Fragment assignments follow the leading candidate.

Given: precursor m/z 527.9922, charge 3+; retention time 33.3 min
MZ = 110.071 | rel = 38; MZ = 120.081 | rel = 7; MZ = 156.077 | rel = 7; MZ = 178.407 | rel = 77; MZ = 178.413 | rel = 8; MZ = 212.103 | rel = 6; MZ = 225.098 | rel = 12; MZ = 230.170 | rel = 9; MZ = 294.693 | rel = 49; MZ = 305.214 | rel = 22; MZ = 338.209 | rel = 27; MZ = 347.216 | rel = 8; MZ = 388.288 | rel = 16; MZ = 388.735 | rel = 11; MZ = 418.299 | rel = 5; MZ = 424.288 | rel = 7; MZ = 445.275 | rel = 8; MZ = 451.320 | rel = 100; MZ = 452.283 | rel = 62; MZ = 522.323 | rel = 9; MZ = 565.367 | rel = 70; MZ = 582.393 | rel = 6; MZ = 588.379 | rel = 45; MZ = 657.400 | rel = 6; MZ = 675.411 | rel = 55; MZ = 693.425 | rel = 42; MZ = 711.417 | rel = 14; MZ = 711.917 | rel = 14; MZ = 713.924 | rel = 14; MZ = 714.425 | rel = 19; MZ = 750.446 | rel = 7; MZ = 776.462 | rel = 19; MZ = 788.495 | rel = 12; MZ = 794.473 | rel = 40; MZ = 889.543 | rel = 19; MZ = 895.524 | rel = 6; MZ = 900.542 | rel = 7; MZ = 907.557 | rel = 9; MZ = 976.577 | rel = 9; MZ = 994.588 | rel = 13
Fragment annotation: 110.071 [immonium H] | 120.081 [immonium F] | 225.098 [internal SH] | 294.693 [y2++] | 305.214 [cleaved tag] | 338.209 [y3++] | 424.288 [a1] | 445.275 [y5++] | 451.320 [y1] | 452.283 [b1] | 565.367 [b2] | 588.379 [y2] | 657.400 [y3-H2O] | 675.411 [y3] | 693.425 [b3] | 776.462 [b4-H2O] | 788.495 [y4] | 794.473 [b4] | 889.543 [y5] | 907.557 [b5] | 976.577 [b6-H2O] | 994.588 [b6]
Possible identities: {"(tmtpro)-FIQTLSHK(tmtpro)": 0.99}
Monoisotopic mass: 1580.9536 Da
Precursor error: +0.8 ppm
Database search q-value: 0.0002
Protein match: von Willebrand factor A domain-containing protein 8 (VWA8, A3KMH1)
Protein positions: 421-428
Species: Homo sapiens
Precursor neutral mass: 1580.955 Da

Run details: Source organism: Homo sapiens. Digestion protease: trypsin. Setup: Orbitrap Fusion Lumos, HCD.